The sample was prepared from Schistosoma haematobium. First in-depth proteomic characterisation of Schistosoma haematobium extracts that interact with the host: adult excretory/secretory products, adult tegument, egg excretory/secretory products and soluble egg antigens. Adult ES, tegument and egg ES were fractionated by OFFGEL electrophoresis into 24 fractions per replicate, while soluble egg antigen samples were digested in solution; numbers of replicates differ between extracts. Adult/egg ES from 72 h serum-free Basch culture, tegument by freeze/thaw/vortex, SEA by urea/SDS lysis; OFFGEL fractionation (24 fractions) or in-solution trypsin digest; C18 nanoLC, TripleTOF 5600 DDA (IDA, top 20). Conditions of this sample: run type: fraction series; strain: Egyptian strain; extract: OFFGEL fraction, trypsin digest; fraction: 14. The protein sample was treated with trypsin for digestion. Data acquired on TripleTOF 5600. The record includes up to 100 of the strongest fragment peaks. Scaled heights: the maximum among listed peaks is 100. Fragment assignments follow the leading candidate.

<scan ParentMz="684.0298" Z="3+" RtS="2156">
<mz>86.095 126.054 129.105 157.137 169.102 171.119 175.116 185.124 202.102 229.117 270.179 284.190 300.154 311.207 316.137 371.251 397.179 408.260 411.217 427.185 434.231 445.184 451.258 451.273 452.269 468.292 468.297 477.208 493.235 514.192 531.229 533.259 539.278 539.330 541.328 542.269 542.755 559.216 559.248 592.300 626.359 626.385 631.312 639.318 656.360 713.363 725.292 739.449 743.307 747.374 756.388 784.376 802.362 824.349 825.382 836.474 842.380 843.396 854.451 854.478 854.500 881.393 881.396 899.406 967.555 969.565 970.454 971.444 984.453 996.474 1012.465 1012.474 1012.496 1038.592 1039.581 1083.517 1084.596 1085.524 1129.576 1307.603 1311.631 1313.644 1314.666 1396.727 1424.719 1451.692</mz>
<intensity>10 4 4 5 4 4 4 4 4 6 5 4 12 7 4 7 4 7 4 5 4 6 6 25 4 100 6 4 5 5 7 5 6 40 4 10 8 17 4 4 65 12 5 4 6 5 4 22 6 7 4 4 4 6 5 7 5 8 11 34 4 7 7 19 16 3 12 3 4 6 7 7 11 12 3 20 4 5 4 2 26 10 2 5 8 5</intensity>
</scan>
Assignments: {"y1": 175.116, "y3": 371.251, "y4": 468.292, "y5": 539.330, "y6": 626.359, "y7": 739.449, "y8": 854.478, "y9": 967.555, "y10": 1038.592, "b4": 445.184, "b5": 559.216, "b7": 743.307, "b8": 842.380, "b9": 899.406, "b10": 1012.474, "b11": 1083.517, "b11^2": 542.269, "b13": 1311.631, "b14": 1424.719, "b15^2": 756.388, "y4-NH3": 451.273, "y8-H2O": 836.474, "b4-H2O": 427.185, "b7-H2O": 725.292, "b8-H2O": 824.349, "b9-H2O": 881.393, "b11-H2O^2": 533.259, "b15-H2O^2": 747.374, "a5": 531.229, "a14": 1396.727, "internal IA-CO": 157.137, "internal IA": 185.124, "internal LD": 229.117, "internal VGI": 270.179, "internal ALD": 300.154, "Imm-L/I": 86.095, "y4-NH3+i": 452.269, "y10+i": 1039.581}
Sequence: SYGHNPSVGIALDLSAPPVR 99%
PTMs: none
Elemental formula: C91H144N26O28
Precursor mass error: +1.6 ppm
Bond coverage: 14 of 19
Measured neutral mass: 2049.068 Da
Order not shown by the fragments: S1-H4, P6-S7, P18-V19